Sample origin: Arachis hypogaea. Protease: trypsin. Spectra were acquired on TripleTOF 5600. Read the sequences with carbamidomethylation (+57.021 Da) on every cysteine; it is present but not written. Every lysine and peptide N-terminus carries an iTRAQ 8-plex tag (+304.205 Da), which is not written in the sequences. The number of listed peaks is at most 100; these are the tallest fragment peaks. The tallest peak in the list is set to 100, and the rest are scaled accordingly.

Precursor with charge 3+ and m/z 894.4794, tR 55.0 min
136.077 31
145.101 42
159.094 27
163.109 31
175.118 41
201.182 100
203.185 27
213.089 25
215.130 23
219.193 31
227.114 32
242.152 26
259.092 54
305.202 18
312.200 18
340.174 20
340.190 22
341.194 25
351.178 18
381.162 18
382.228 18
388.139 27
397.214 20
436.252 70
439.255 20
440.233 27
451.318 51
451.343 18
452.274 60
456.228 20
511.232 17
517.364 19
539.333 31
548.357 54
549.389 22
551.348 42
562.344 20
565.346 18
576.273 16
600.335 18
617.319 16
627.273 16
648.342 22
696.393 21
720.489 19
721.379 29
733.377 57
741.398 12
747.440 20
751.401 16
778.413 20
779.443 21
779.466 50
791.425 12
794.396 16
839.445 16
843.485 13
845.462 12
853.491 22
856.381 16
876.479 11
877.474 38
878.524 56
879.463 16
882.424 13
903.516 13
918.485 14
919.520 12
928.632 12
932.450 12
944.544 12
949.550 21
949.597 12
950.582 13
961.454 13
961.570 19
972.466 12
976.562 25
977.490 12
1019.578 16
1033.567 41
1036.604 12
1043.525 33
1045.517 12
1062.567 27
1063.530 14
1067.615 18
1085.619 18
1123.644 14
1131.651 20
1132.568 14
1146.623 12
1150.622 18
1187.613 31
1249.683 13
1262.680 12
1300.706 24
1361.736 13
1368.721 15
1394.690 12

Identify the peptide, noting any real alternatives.
MLGN(deam)GVVGILAESVNKWER
Confidence: 0.95

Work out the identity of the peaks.
175.12 y1, 1036.60 y5, 853.49 y12++, 1123.64 y18++, 436.25 b1, 721.38 b4, 778.41 b5, 877.47 b6, 976.56 b7, 1033.57 b8, 1146.62 b9, 1019.58 y5-NH3, 159.09 immonium W